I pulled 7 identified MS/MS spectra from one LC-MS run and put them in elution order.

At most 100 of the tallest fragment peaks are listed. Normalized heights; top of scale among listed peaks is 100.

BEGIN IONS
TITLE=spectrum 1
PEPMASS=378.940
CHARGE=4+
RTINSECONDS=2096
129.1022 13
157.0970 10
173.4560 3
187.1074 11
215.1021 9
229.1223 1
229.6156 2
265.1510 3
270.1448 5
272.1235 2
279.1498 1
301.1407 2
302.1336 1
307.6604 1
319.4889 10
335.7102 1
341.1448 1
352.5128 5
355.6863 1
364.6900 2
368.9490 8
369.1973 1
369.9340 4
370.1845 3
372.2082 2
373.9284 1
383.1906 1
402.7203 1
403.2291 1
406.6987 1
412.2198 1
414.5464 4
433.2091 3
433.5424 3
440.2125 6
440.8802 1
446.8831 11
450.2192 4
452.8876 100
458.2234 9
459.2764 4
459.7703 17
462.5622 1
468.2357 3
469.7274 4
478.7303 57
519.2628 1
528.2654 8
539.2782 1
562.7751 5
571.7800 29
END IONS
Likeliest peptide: GVDVSVGSQHEDRK
Posterior probability: 99%
Calculated mass: 1511.7328 Da | Explained intensity: 76% | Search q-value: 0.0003
Fragment ions: {"406.6987": "y6++", "450.2192": "y7++", "478.7303": "y8++", "319.4889": "y8+++", "528.2654": "y9++", "352.5128": "y9+++", "571.7800": "y10++", "414.5464": "y11+++", "452.8876": "y12+++", "157.0970": "b2+", "272.1235": "b3+", "458.2234": "b5+", "469.7274": "y8-H2O++", "519.2628": "y9-H2O++", "562.7751": "y10-H2O++", "440.2125": "b5-H2O+", "539.2782": "b6-H2O+", "129.1022": "a2+", "187.1074": "internal VS", "215.1021": "internal VD", "302.1336": "internal DVS"}

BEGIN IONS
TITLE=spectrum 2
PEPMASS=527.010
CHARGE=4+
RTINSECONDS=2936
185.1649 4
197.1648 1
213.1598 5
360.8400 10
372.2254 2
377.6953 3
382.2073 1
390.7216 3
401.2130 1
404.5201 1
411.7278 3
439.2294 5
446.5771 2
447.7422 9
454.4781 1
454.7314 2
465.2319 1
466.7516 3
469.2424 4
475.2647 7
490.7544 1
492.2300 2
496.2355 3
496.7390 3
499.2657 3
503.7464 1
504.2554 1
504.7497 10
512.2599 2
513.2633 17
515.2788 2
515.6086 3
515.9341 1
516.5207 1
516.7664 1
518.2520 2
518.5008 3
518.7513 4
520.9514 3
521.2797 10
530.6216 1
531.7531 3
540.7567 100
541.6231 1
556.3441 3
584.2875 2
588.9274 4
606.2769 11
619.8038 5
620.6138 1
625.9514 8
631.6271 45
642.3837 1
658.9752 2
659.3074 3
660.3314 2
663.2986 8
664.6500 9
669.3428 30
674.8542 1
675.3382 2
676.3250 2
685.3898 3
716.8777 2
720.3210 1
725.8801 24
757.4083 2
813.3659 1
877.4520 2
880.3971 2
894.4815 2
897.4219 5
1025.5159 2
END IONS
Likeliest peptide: IVKPNNNNMPGGDGGLEHNK
Posterior probability: 90%
Calculated mass: 2104.0120 Da | Explained intensity: 60% | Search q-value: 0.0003
Fragment ions: {"377.6953": "y7++", "492.2300": "y10++", "540.7567": "y11++", "360.8400": "y11+++", "606.2769": "y12++", "404.5201": "y12+++", "663.2986": "y13++", "720.3210": "y14++", "588.9274": "y17+++", "631.6271": "y18+++", "664.6500": "y19+++", "213.1598": "b2+", "390.7216": "b7++", "894.4815": "b8+", "447.7422": "b8++", "1025.5159": "b9+", "513.2633": "b9++", "676.3250": "b13++", "531.7531": "y11-H2O++", "382.2073": "b7-NH3++", "877.4520": "b8-NH3+", "439.2294": "b8-NH3++", "504.2554": "b9-H2O++", "504.7497": "b9-NH3++", "185.1649": "a2+"}

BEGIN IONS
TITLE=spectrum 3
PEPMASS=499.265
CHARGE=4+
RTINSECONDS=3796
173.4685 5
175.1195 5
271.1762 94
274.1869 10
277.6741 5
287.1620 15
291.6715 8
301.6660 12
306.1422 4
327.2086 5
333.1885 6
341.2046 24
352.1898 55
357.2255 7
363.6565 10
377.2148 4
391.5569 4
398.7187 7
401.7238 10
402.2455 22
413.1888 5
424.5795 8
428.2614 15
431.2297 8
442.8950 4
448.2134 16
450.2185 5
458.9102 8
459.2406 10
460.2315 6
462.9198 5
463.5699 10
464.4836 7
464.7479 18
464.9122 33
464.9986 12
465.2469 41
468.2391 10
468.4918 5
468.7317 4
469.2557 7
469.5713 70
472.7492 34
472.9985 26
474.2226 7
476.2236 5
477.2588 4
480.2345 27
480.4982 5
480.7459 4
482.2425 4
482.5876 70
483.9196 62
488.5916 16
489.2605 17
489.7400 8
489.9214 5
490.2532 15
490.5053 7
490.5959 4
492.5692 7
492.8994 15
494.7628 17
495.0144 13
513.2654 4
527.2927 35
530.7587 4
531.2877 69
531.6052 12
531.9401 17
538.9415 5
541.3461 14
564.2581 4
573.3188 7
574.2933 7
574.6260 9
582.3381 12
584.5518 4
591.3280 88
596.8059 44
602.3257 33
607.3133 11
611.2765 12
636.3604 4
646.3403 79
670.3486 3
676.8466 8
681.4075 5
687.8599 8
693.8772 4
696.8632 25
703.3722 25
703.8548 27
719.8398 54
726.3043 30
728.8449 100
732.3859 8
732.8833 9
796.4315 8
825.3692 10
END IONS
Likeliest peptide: AARLDPERDPAVTAEQVR
Posterior probability: 90%
Calculated mass: 1993.0341 Da | Explained intensity: 36% | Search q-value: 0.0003
Fragment ions: {"175.1195": "y1+", "274.1869": "y2+", "402.2455": "y3+", "531.2877": "y4+", "602.3257": "y5+", "301.6660": "y5++", "703.3722": "y6+", "352.1898": "y6++", "401.7238": "y7++", "489.9214": "y13+++", "527.2927": "b5+", "596.8059": "b11++", "646.3403": "b12++", "431.2297": "b12+++", "696.8632": "b13++", "464.9122": "b13+++", "732.3859": "b14++", "488.5916": "b14+++", "531.6052": "b15+++", "574.2933": "b16+++", "607.3133": "b17+++", "477.2588": "y9-NH3++", "676.8466": "y12-H2O++", "687.8599": "b13-H2O++", "494.7628": "precursor-H2O++++", "465.2469": "b13+++ 13C", "495.0144": "precursor-H2O++++ 13C", "531.9401": "b15+++ 13C", "574.6260": "b16+++ 13C", "732.8833": "b14++ 13C"}

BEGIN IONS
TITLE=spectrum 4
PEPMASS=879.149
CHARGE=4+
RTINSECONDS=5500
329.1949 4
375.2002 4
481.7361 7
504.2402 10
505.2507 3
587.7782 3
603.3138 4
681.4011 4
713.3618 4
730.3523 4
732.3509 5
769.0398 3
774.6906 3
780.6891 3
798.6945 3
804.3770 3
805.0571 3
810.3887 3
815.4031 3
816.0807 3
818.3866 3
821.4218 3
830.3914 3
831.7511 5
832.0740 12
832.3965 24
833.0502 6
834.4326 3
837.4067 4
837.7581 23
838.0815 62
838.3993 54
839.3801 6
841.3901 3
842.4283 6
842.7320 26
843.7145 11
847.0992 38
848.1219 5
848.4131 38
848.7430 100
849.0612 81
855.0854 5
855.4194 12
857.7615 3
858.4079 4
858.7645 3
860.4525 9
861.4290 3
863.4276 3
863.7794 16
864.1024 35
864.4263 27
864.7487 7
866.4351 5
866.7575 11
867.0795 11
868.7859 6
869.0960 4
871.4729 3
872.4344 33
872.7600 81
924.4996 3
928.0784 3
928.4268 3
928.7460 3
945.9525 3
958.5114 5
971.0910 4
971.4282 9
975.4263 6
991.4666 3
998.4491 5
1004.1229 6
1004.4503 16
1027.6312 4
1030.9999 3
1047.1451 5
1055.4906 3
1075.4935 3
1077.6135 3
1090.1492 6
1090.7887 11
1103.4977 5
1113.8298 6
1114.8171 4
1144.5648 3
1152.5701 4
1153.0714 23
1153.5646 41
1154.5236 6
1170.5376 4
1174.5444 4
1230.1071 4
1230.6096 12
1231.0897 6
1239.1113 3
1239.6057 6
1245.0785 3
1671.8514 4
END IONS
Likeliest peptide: ARKQEEDDSLSDAGTYTIETEAQDQEVEEAR
Posterior probability: 90%
Calculated mass: 3512.5663 Da | Explained intensity: 10% | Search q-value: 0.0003
Fragment ions: {"375.2002": "y3+", "504.2402": "y4+", "603.3138": "y5+", "732.3509": "y6+", "975.4263": "y8+", "1103.4977": "y9+", "1174.5444": "y10+", "587.7782": "y10++", "1055.4906": "b19++", "1170.5376": "b21++", "780.6891": "b21+++", "804.3770": "b22+++", "928.0784": "b25+++", "971.0910": "b26+++", "1004.1229": "b27+++", "1047.1451": "b28+++", "1090.1492": "b29+++", "1113.8298": "b30+++", "1154.5236": "b10-H2O+", "971.4282": "b26+++ 13C", "1004.4503": "b27+++ 13C"}

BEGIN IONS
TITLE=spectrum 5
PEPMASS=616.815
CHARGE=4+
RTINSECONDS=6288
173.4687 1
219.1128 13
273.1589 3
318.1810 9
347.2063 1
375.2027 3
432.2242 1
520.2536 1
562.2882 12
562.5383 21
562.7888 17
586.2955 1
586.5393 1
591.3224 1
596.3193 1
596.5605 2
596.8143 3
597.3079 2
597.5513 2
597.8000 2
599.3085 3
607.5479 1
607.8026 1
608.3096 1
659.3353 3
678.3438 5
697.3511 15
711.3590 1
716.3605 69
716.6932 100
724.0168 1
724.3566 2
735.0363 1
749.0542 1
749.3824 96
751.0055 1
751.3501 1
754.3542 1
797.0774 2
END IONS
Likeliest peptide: AFVGGGPQLLHADTIYSGADRYR
Posterior probability: 90%
Calculated mass: 2463.2295 Da | Explained intensity: 91% | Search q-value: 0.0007
Fragment ions: {"659.3353": "y17+++", "678.3438": "y18+++", "697.3511": "y19+++", "716.3605": "y20+++", "749.3824": "y21+++", "562.2882": "y21++++", "219.1128": "b2+", "318.1810": "b3+", "375.2027": "b4+", "432.2242": "b5+", "586.2955": "b7+", "754.3542": "y13-NH3++", "347.2063": "a4+", "562.5383": "y21++++ 13C", "562.7888": "y21++++ 13C2", "716.6932": "y20+++ 13C"}

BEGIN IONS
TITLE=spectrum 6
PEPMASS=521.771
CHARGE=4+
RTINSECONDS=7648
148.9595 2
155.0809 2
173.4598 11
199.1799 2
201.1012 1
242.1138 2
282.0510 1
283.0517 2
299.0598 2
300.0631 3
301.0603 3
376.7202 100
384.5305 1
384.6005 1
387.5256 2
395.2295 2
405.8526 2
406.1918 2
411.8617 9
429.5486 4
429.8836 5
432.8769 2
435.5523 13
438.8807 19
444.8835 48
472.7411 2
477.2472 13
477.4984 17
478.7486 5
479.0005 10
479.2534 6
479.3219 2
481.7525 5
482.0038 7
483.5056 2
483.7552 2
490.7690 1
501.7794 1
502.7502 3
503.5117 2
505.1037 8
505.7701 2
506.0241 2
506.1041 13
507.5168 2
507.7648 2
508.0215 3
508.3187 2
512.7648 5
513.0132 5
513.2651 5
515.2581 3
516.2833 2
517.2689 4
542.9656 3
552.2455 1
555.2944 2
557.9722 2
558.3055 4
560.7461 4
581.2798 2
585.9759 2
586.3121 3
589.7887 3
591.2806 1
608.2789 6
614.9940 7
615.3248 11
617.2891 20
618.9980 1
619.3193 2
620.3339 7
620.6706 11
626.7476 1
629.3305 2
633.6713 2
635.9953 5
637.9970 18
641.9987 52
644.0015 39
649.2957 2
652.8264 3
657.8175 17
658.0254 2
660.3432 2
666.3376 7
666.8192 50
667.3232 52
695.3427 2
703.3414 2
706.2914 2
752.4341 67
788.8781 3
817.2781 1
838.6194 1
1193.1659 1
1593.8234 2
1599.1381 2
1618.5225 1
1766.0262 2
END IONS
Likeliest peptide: GPSSEAM(ox)HLGHLVPFIFTK
Posterior probability: 99%
Calculated mass: 2083.0561 Da | Explained intensity: 57% | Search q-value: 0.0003
Fragment ions: {"395.2295": "y3+", "508.3187": "y4+", "752.4341": "y6+", "376.7202": "y6++", "542.9656": "y14+++", "585.9759": "y15+++", "614.9940": "y16+++", "644.0015": "y17+++", "507.5168": "y18++++", "155.0809": "b2+", "242.1138": "b3+", "560.7461": "b11++", "617.2891": "b12++", "411.8617": "b12+++", "666.8192": "b13++", "444.8835": "b13+++", "788.8781": "b15++", "608.2789": "b12-H2O++", "657.8175": "b13-H2O++", "505.7701": "precursor-CH4SO++++", "517.2689": "precursor-H2O++++", "506.0241": "precursor-CH4SO++++ 13C", "507.7648": "y18++++ 13C", "586.3121": "y15+++ 13C", "615.3248": "y16+++ 13C", "667.3232": "b13++ 13C"}

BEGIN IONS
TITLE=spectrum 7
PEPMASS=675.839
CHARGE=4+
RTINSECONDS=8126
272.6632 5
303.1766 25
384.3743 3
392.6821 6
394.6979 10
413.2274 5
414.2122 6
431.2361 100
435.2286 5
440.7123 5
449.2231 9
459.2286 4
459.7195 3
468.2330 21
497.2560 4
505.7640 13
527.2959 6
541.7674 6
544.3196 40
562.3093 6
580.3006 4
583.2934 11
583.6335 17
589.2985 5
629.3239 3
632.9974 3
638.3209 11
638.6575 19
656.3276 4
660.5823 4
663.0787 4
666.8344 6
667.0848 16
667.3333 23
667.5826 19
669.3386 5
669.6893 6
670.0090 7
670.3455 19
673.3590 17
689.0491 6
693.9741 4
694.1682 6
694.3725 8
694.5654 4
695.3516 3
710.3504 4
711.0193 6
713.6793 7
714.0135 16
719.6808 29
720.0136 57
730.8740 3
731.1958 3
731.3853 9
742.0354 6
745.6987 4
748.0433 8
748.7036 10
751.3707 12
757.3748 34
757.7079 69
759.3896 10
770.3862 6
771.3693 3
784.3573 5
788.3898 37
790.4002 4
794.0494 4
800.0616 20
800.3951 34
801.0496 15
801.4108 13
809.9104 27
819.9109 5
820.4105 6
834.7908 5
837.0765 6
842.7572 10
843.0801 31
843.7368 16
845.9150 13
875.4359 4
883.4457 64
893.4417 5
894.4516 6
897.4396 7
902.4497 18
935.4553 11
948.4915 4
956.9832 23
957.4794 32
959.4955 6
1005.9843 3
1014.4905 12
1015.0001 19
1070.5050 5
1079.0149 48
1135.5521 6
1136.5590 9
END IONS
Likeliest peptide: NKPDSNQLILEHAGTFFDEIQQR
Posterior probability: 99%
Calculated mass: 2699.3303 Da | Explained intensity: 71% | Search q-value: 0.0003
Fragment ions: {"303.1766": "y2+", "431.2361": "y3+", "544.3196": "y4+", "272.6632": "y4++", "673.3590": "y5+", "788.3898": "y6+", "394.6979": "y6++", "935.4553": "y7+", "468.2330": "y7++", "541.7674": "y8++", "656.3276": "y11++", "845.9150": "y14++", "902.4497": "y15++", "784.3573": "b7+", "392.6821": "b7++", "897.4396": "b8+", "449.2231": "b8++", "505.7640": "b9++", "562.3093": "b10++", "695.3516": "b12++", "730.8740": "b13++", "759.3896": "b14++", "809.9104": "b15++", "883.4457": "b16++", "589.2985": "b16+++", "956.9832": "b17++", "638.3209": "b17+++", "1014.4905": "b18++", "1079.0149": "b19++", "719.6808": "b19+++", "1135.5521": "b20++", "757.3748": "b20+++", "800.0616": "b21+++", "842.7572": "b22+++", "413.2274": "y3-H2O+", "414.2122": "y3-NH3+", "527.2959": "y4-NH3+", "770.3862": "y6-H2O+", "771.3693": "y6-NH3+", "459.2286": "y7-H2O++", "459.7195": "y7-NH3++", "583.2934": "y9-H2O++", "893.4417": "y15-H2O++", "440.7123": "b8-NH3++", "497.2560": "b9-NH3++", "1005.9843": "b18-NH3++", "1070.5050": "b19-NH3++", "638.6575": "b17+++ 13C", "720.0136": "b19+++ 13C", "757.7079": "b20+++ 13C", "800.3951": "b21+++ 13C", "957.4794": "b17++ 13C", "1015.0001": "b18++ 13C"}

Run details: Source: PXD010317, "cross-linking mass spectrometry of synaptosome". The specimen is from Mus musculus. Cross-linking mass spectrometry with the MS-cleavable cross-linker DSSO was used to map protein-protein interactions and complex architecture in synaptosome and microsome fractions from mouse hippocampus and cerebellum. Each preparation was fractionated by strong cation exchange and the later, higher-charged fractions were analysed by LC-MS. Sample details: run type: fraction series; strain: C57BL/6; material: hippocampus; extract: synaptosome fraction; treatment: DSSO cross-linking; fraction: SCX fraction 18. Proteolytic enzyme: trypsin. How were the spectra acquired? On LTQ Orbitrap Elite, using CID.